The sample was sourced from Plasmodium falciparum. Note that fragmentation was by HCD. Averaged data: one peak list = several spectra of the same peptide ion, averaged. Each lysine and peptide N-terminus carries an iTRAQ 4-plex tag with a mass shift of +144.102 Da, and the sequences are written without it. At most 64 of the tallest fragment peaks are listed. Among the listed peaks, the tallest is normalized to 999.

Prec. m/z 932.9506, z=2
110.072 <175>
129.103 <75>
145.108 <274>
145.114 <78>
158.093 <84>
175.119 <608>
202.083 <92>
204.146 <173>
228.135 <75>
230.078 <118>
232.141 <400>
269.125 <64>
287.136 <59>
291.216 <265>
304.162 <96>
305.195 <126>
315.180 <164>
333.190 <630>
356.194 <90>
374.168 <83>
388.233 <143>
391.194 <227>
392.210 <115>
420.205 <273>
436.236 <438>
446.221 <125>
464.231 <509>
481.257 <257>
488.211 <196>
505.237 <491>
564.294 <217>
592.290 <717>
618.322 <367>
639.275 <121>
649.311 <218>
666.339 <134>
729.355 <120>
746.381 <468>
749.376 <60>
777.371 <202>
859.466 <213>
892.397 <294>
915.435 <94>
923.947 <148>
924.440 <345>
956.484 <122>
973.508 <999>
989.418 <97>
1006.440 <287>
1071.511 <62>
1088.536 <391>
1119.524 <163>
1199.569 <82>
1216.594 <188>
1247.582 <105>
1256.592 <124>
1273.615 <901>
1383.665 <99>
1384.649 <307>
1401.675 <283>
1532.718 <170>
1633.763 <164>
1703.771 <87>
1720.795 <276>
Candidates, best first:
1. STMQGQDNIQINSER: 0.99
PTMs: only the fixed ones
Chemical formula: C71[13C]3H125N24[15N]O29S
Calculated mass: 1863.8867 Da
Cleavages seen: 14 of 14
Order not shown by the fragments: none
Annotated peaks:
- 145.108: intact tag
- 158.093: y1-NH3
- 175.119: y1
- 202.083: NS internal
- 204.146: a1
- 228.135: NI internal
- 230.078: DN internal
- 232.141: b1
- 287.136: y2-NH3
- 304.162: y2
- 305.195: a2
- 315.180: b2-H2O
- 333.190: b2
- 356.194: NIQ internal
- 374.168: y3-NH3
- 391.194: y3
- 436.236: a3
- 446.221: b3-H2O
- 464.231: b3
- 488.211: y4-NH3
- 505.237: y4
- 564.294: a4
- 592.290: b4
- 618.322: y5
- 649.311: b5
- 729.355: y6-NH3
- 746.381: y6
- 749.376: a6
- 777.371: b6
- 859.466: y7
- 892.397: b7
- 923.947: precursor-H2O^2
- 924.440: precursor-NH3^2
- 956.484: y8-NH3
- 973.508: y8
- 989.418: b8-NH3
- 1006.440: b8
- 1071.511: y9-NH3
- 1088.536: y9
- 1119.524: b9
- 1199.569: y10-NH3
- 1216.594: y10
- 1247.582: b10
- 1256.592: y11-NH3
- 1273.615: y11
- 1383.665: y12-H2O
- 1384.649: y12-NH3
- 1401.675: y12
- 1532.718: y13
- 1633.763: y14